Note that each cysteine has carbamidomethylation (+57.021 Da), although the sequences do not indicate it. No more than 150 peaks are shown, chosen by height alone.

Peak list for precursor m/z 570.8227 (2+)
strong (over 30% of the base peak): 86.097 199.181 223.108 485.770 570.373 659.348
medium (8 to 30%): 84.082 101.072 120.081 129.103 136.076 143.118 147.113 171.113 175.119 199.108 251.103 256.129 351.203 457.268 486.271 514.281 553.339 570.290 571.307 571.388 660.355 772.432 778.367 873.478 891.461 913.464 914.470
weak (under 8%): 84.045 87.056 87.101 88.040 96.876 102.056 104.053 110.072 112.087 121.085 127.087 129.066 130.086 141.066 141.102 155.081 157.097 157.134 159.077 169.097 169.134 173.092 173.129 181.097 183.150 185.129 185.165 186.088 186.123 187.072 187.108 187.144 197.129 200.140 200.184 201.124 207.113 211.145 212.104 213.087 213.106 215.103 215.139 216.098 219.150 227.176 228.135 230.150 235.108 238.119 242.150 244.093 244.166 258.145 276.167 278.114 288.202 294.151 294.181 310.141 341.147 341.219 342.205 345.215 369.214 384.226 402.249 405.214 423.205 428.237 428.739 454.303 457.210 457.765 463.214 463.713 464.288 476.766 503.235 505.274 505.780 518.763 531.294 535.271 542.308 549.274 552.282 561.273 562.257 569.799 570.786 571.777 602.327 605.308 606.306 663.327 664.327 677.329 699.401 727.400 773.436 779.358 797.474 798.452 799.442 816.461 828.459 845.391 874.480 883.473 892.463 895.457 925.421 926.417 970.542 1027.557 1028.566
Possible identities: {"IGPTLGAENIR": 0.99}
PTMs: none | Elemental formula: C49H85N15O16 | Monoisotopic mass: 1139.6299 Da | Matched intensity: 37% | Bonds covered: 10 of 10 | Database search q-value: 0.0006 | Measured neutral mass: 1139.631 Da
Matched peaks:
* 175.119 = y1
* 288.202 = y2
* 402.249 = y3
* 531.294 = y4
* 602.327 = y5
* 659.348 = y6
* 772.432 = y7
* 873.478 = y8
* 970.542 = y9
* 485.770 = y9++
* 1027.557 = y10
* 514.281 = y10++
* 171.113 = b2
* 369.214 = b4
* 428.237 = y8-H2O++
* 476.766 = y9-H2O++
* 505.274 = y10-H2O++
* 351.203 = b4-H2O
* 464.288 = b5-H2O
* 143.118 = a2
* 341.219 = a4
* 238.119 = int(GPT-H2O)
* 242.150 = int(LGA)
* 256.129 = int(GPT)
* 84.045 = imm E-H2O
* 86.097 = imm L/I
* 87.056 = imm N
* 102.056 = imm E
* 112.087 = imm R-NH3
* 87.101 = imm L/I isotope
* 428.739 = y8-H2O++ isotope
* 486.271 = y9++ isotope
* 505.780 = y10-H2O++ isotope
* 660.355 = y6 isotope
* 773.436 = y7 isotope
* 874.480 = y8 isotope
* 1028.566 = y10 isotope

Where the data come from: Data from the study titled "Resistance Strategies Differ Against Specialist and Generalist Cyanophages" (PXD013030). Sample details: organism: Synechococcus; treatment: cyanophage infection. Digest: trypsin. Note that the data were acquired on Q Exactive with HCD fragmentation.